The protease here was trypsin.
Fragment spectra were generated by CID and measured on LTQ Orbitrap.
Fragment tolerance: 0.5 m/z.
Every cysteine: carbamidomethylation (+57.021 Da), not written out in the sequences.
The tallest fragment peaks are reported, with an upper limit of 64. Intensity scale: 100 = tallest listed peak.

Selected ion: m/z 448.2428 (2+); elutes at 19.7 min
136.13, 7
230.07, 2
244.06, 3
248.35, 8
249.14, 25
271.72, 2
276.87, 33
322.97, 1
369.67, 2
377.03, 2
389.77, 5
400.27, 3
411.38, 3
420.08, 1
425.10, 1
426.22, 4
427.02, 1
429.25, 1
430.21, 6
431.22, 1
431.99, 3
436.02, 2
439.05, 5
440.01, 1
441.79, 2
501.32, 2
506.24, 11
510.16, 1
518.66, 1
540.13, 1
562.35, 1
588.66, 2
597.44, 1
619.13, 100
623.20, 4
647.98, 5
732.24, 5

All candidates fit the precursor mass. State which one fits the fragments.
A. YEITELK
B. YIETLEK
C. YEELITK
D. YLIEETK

D (YLIEETK).

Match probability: 99%
Fragment assignments:
377.03 → y3
506.24 → y4
619.13 → y5
732.24 → y6
276.87 → b2
647.98 → b5
249.14 → a2
439.05 → precursor-H2O++